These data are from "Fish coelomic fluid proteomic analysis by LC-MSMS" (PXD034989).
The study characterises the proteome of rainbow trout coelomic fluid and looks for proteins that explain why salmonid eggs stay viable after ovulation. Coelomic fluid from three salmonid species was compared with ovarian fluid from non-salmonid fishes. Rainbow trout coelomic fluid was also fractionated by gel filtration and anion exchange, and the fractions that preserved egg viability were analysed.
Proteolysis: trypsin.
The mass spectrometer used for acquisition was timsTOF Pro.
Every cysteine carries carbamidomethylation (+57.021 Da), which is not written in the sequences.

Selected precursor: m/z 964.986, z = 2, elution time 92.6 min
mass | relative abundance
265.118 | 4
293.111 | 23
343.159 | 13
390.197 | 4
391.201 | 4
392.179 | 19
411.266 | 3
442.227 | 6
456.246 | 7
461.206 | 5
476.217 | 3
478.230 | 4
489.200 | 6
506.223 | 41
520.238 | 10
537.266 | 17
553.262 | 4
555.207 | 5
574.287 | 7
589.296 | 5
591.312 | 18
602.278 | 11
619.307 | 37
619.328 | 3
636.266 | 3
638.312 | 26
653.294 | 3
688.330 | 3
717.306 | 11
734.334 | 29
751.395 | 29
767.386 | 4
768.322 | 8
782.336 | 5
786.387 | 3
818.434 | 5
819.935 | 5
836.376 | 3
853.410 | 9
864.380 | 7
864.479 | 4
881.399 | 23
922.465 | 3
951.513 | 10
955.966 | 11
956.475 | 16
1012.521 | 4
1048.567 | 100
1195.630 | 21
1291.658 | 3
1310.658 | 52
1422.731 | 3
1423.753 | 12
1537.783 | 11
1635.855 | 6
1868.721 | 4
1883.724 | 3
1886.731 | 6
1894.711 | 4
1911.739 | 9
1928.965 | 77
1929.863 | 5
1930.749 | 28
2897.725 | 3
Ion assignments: y3 +QDK 390.197, y4 +F 537.266, y5 +T 638.312, y6 +L 751.395, y7 +I 864.479, y8 +S 951.513, y9 +P 1048.567, y10 +F 1195.630, y11 +D 1310.658, y12 +I 1423.753, y13 +N 1537.783, b2 +YE 293.111, b3 +V 392.179, b4 +N 506.223, b5 +I 619.307, b6 +D 734.334, b7 +F 881.399, b11 1291.658, y4-NH3 520.238, b4-NH3 489.200, b5-NH3 602.278, b6-NH3 717.306, b7-NH3 864.380, a2 265.118, a4 478.230, a5 591.312, a7 853.410, prec-NH3 2+ 956.475, prec 1928.965, int EVN 343.159, int VNID 442.227, int EVNI 456.246
Leading candidate: YEVNIDFPSILTFQDK (very high, 99%)
Monoisotopic mass: 1927.9567 Da; Matched intensity: 80%; Bond coverage: 12 of 15; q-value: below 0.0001; Measured neutral mass: 1927.957 Da; Order not shown by the fragments: Y1-E2, Q14-K16